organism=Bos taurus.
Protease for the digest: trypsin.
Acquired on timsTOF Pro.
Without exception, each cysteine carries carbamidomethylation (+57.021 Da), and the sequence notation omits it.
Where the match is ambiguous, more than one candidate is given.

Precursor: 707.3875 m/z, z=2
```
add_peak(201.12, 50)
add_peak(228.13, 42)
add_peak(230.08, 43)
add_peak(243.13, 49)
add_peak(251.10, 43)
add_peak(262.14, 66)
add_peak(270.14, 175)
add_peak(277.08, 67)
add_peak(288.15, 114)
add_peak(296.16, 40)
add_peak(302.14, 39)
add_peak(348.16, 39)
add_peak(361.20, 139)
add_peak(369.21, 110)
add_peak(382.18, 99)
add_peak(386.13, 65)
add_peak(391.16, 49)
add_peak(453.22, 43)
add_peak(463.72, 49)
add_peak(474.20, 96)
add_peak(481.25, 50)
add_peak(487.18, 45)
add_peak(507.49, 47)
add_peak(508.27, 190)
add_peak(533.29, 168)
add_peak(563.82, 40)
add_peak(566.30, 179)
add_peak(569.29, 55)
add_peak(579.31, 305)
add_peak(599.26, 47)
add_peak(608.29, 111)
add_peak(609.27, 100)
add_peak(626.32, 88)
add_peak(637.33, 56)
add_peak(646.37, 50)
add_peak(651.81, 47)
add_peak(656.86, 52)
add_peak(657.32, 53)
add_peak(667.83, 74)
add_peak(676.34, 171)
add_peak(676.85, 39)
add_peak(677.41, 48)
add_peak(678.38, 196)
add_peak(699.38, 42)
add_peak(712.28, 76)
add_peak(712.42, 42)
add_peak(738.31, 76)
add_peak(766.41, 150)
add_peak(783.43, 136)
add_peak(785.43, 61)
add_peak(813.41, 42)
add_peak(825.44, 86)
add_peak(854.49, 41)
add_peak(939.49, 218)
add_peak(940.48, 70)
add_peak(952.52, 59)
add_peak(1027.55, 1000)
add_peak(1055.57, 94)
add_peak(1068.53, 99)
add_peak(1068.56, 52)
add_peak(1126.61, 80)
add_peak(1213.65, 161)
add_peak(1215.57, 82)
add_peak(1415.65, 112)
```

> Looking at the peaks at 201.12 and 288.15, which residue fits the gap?
The spacing of 87.03 matches serine (S), whose residue mass is 87.03.

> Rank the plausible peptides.
#1 TVSVPFHLALSDK (prob. 0.99)

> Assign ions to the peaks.
1027.55 = y9, 566.30 = internal-PFHLA, 270.14 = b3-H2O, 533.29 = y5, 1213.65 = y11, 766.41 = y7-NH3, 783.43 = y7, 288.15 = b3, 369.21 = b4-H2O, 382.18 = internal-PFH, 1126.61 = y10, 262.14 = y2, 952.52 = b9, 656.86 = y12++, 201.12 = b2, 481.25 = internal-VPFH, 646.37 = y6, 563.82 = y10++
Another precursor seems to contribute: TVM[+15.9949]ENFVAFVDK, charge 2, m/z 708.34; its peaks: 348.16 = b3, 361.20 = y3, 508.27 = y4, 579.31 = y5, 678.38 = y6, 825.44 = y7, 939.49 = y8, 1068.53 = y9, 1215.57 = y10